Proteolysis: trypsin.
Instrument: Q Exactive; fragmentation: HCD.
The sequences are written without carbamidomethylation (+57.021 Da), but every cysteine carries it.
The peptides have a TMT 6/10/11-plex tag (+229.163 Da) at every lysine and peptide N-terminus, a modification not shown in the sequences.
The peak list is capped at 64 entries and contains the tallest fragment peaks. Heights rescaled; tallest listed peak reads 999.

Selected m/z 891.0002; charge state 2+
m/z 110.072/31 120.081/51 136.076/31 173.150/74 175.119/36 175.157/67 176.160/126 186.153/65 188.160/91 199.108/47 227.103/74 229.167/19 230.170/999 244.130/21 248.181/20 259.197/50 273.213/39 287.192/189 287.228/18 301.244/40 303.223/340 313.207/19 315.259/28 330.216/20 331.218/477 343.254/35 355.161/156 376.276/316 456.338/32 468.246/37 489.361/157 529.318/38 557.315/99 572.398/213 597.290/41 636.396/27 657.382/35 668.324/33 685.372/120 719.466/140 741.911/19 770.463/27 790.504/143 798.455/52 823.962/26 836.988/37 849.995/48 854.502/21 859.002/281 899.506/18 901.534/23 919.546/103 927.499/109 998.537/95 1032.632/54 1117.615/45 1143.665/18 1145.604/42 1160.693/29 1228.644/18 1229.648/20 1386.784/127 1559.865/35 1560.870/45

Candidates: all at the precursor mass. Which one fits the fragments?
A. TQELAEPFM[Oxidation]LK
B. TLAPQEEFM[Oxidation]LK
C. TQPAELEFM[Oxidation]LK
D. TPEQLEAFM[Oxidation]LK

Best fit: D

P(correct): 0.99
Peak labels: 120.081 is immonium F | 230.170 is whole tag | 303.223 is a1 | 331.218 is b1 | 355.161 is int(PEQ) | 376.276 is y1 | 468.246 is int(PEQL) | 489.361 is y2 | 529.318 is a3 | 557.315 is b3 | 572.398 is y3-CH4SO | 597.290 is int(PEQLE) | 636.396 is y3 | 657.382 is a4 | 668.324 is int(PEQLEA) | 685.372 is b4 | 719.466 is y4-CH4SO | 770.463 is a5 | 790.504 is y5-CH4SO | 798.455 is b5 | 854.502 is y5 | 859.002 is parent-CH4SO++ | 899.506 is a6 | 919.546 is y6-CH4SO | 927.499 is b6 | 998.537 is b7 | 1032.632 is y7-CH4SO | 1117.615 is a8 | 1145.604 is b8 | 1160.693 is y8-CH4SO | 1228.644 is b9-CH4SO | 1229.648 is b9-CH4SO iso1 | 1386.784 is y10-CH4SO